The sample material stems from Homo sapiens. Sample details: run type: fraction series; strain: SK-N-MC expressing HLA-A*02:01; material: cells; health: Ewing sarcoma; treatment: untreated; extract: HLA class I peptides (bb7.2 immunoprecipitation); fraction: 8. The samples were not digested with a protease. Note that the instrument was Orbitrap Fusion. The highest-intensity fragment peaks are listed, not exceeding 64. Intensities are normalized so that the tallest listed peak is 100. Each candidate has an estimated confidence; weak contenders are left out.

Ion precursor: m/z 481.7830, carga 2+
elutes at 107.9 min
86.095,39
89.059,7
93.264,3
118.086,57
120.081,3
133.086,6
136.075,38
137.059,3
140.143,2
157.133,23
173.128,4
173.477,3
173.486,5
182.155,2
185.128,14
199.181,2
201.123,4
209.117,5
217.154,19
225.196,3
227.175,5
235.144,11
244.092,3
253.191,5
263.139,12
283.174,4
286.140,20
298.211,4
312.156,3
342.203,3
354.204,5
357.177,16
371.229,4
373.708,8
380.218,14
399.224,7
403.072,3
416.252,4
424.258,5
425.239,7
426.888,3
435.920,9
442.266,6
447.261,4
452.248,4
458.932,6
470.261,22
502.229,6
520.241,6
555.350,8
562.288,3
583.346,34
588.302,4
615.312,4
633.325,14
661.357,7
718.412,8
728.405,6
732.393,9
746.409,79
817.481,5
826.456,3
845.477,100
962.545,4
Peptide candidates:
* ALGDLIYVV - confident, 99%
Modified residues: none
Precursor error: +3.1 ppm
Explained intensity: 74%
Cleavages seen: 6 of 8
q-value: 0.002
Source protein: Endothelin-1 receptor (EDNRA, P25101)
Organism: Homo sapiens
Measured neutral mass: 961.551 Da
Order not fixed by the main ion series: A1-L2, G3-D4
Peaks accounted for:
- imm. L/I, 86.095
- y1, 118.086
- imm. Y, 136.075
- a2, 157.133
- b2, 185.128
- int(LI-CO), 199.181
- y2, 217.154
- int(LI), 227.175
- int(YV-CO), 235.144
- int(YV), 263.139
- int(LGD), 286.140
- int(DLI), 342.203
- b4, 357.177
- y3, 380.218
- int(LGDL), 399.224
- a5, 442.266
- b5-H2O, 452.248
- b5, 470.261
- a6, 555.350
- b6, 583.346
- a7, 718.412
- b7, 746.409
- a8, 817.481
- b8, 845.477